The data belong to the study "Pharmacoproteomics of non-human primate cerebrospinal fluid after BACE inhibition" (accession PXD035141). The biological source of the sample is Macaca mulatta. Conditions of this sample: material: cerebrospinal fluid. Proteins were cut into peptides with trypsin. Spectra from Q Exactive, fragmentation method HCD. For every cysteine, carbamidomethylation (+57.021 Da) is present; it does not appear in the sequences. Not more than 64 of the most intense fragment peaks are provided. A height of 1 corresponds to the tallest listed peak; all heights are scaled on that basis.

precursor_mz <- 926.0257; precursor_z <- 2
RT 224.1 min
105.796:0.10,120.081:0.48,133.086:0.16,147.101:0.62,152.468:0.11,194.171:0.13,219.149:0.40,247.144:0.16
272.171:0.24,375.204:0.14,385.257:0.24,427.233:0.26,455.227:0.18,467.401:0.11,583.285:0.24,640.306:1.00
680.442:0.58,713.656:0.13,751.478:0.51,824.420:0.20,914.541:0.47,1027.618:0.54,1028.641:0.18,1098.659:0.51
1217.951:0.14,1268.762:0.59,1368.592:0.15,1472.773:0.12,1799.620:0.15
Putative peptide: [Gln->pyro-Glu]-QPFVQGLALYAPVVLPR
Confidence: good, 90%
Mods: cyclisation to pyroglutamate on the N-terminus | Formula: C90H139N21O21 | Monoisotopic mass: 1850.0454 Da | Cleavages seen: 10 of 16 | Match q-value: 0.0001 | Protein match: Angiotensinogen (AGT, G7MFR4) | Location: 221-237
Matched peaks:
640.306 → b(6)
1268.762 → y(12)
680.442 → y(6)
1027.618 → y(9)
1098.659 → y(10)
751.478 → y(7)
120.081 → F immonium
914.541 → y(8)
219.149 → internal-FV-CO
427.233 → a(4)
583.285 → b(5)
272.171 → y(2)
385.257 → y(3)
824.420 → b(8)
455.227 → b(4)
247.144 → internal-FV